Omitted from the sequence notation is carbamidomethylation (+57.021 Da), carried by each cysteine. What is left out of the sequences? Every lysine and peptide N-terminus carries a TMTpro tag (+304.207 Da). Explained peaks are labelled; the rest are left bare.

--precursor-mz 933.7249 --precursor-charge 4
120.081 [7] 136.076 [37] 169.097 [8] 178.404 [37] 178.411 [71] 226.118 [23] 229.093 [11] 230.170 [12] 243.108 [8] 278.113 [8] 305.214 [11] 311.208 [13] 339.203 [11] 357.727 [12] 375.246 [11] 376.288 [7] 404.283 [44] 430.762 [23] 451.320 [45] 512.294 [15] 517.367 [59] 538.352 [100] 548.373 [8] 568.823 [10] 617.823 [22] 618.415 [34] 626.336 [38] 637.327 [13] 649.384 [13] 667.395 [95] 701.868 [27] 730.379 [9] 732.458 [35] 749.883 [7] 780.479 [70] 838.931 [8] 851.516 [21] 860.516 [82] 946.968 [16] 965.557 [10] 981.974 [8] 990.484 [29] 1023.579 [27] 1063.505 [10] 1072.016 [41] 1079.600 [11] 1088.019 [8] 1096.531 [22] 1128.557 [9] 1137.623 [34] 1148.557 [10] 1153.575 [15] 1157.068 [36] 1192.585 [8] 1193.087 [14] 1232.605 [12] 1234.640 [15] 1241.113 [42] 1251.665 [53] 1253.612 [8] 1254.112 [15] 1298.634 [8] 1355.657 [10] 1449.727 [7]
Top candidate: unassigned
Neutral mass: 3730.870 Da

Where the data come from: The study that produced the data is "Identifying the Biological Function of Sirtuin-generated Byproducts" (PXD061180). Organism of origin: Homo sapiens. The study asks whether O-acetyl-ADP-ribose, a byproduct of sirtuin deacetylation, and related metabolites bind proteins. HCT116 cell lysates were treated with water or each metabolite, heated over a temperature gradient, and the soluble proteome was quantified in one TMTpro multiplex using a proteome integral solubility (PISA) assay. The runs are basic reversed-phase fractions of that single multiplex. Sample details: strain: HCT116; material: cell lysate; extract: soluble fraction after 48-58 °C heat gradient; multiplexed treatments: water control, O-acetyl-ADP-ribose, ADP-ribose, nicotinamide, NAD, AMP (1 mM each). Protein cleavage by trypsin. The instrument in this experiment was Orbitrap Fusion Lumos; ions were fragmented by HCD.